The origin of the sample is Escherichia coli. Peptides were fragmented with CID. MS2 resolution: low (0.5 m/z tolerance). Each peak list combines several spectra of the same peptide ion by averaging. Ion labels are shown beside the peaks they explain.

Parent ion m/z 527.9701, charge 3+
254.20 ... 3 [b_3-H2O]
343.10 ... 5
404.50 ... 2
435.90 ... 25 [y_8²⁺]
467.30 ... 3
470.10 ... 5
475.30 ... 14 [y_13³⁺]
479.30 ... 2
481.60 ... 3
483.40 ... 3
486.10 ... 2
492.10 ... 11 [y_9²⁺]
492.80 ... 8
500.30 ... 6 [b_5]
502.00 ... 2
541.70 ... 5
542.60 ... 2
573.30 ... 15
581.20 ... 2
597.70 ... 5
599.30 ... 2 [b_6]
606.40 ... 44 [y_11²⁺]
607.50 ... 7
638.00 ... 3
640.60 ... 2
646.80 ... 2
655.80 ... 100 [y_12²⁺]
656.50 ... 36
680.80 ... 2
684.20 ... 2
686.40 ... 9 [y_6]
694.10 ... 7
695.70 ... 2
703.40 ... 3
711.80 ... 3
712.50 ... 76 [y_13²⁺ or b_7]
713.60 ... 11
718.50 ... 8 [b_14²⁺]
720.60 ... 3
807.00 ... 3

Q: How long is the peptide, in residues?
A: The peptide has 15 residues.

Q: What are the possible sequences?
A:
1. SAIVEVLSPGQRPTK, probability 99%

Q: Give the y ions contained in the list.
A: y6, y8, y9, y11, y12 and y13.

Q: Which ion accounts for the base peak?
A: The ion y_12²⁺ gives the peak at m/z 655.80; it corresponds to the last 12 residues (VEVLSPGQRPTK), charge 2+.